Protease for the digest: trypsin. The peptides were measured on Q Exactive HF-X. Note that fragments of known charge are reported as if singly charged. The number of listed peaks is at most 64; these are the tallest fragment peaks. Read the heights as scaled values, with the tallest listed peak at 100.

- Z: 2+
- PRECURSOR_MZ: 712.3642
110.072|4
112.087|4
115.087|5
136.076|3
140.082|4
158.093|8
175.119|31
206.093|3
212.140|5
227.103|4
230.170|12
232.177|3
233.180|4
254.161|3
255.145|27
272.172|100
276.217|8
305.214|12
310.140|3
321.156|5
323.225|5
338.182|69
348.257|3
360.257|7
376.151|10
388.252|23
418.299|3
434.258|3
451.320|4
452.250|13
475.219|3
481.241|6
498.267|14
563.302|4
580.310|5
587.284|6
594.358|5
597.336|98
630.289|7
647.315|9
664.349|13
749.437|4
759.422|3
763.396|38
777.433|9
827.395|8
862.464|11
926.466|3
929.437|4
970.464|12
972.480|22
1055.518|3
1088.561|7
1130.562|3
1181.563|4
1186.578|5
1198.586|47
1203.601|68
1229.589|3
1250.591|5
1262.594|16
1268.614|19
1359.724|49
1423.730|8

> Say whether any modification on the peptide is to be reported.
Yes. Reportable: a TMTpro tag on the N-terminus and oxidation on M1.

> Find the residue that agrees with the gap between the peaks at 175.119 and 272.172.
The difference is 97.053, which corresponds to proline (P), residue mass 97.053.

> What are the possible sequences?
* [+304.2071]-M[+15.9949]PYDVPEPR (99%)

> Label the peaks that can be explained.
immonium R-NH3 = 112.09, immonium Y = 136.08, y1-NH3 = 158.09, y1 = 175.12, y2-H2O = 254.16, y2-NH3 = 255.15, y2 = 272.17, intact tag = 305.21, internal-PYD = 376.15, b1 = 452.25, internal-PYDV = 475.22, y4-NH3 = 481.24, y4 = 498.27, y5-NH3 = 580.31, y5 = 597.34, b4-CH4SO = 763.40, b4 = 827.40, b5-CH4SO = 862.46, b5 = 926.47, y8 = 972.48, b7-CH4SO = 1088.56, precursor = 1423.73

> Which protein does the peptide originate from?
Titin (TTN, Q8WZ42), residues 32897 to 32905.

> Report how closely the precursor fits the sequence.
The expected m/z is 712.3642, making the error 0.0 ppm.